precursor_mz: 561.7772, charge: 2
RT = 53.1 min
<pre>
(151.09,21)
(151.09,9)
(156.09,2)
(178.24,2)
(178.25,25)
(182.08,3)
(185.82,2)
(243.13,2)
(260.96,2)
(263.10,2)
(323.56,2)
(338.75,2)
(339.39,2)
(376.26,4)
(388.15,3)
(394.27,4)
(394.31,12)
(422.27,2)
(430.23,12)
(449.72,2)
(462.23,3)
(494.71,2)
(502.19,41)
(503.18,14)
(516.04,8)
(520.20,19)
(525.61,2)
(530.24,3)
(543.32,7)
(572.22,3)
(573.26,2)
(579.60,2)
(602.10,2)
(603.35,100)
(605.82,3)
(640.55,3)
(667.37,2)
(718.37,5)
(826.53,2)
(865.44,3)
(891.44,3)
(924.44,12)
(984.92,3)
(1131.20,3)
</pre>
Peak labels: y1 182.08, y5 603.35, y6 718.37, y7 865.44, b4 520.20, b3-NH3 388.15, b4-H2O 502.19, b4-NH3 503.18, b8-NH3 924.44, b8-H2O^2+ 462.23, internal-FD 263.10, internal-PPKV 422.27
Match: QEFDPPKVY
Estimated confidence: 99%
Next best: none found
Modifications: none
Chemical formula: C53H75N11O16
Monoisotopic mass: 1121.5393 Da
Error: +0.5 ppm
Backbone bonds with an ion: 4 of 8
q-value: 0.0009
Source protein: DNA (cytosine-5)-methyltransferase 3A (DNMT3A, Q9Y6K1)
Residues: 615-623
Organism: Homo sapiens
Measured neutral mass: 1121.540 Da
Order taken from the database: Q1-E2, P5-V8

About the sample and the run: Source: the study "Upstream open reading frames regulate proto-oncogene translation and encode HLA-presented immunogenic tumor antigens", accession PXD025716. The sample was prepared from Homo sapiens. Sample details: material: CD34-enriched hematopoietic progenitor cells from mobilized blood; clinical group: benign (no hematological malignancy); extract: HLA class I peptides (W6/32 immunoaffinity); method: nano-LC-MS/MS, Orbitrap Fusion Lumos, CID, positive. Peptides analyzed as is, no protease digest. Fragmentation type: CID.